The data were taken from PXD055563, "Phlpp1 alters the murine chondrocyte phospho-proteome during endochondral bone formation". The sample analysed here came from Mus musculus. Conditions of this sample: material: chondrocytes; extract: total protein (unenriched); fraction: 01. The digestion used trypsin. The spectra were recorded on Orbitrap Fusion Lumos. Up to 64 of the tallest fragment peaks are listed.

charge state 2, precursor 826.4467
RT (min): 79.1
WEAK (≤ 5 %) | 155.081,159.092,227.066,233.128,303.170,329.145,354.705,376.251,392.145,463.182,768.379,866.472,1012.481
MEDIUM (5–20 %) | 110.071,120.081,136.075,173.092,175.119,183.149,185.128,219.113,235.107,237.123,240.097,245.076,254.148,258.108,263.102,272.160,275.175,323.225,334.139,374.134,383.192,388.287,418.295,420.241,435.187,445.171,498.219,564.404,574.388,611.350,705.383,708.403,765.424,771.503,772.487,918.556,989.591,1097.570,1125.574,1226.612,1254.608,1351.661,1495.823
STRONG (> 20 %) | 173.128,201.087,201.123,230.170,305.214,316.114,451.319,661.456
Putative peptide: SLAEDFAEQPIK(+304.21)
Conf.: near certain, 99%
Modified residues: a TMTpro tag on K12
Molecular formula: C68[13C]7H119N15[15N]2O24
Mass error: -0.1 ppm
Intensity explained: 67%
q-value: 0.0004
Taxon: Mus musculus
Precursor neutral mass: 1650.879 Da
Order not fixed by the main ion series: S1-L2, E4-F6, E8-Q9
Identified fragments:
y1	451.319
y2	564.404
y3	661.456
y5	918.556
y6	989.591
b2	201.123
b3	272.160
y4-H2O	771.503
y4-NH3	772.487
b3-H2O	254.148
b4-H2O	383.192
b5-H2O	498.219
a2	173.128
internal AE-CO	173.092
internal LA	185.128
internal AE	201.087
internal FA	219.113
internal ED-H2O	227.066
internal DF-CO	235.107
internal EQ-H2O	240.097
internal ED	245.076
internal EQ	258.108
internal DF	263.102
internal AED	316.114
internal AEQ	329.145
internal DFA	334.139
internal EDF-H2O	374.134
internal EDF	392.145
internal AEDF	463.182
Imm-F	120.081
intact tag	305.214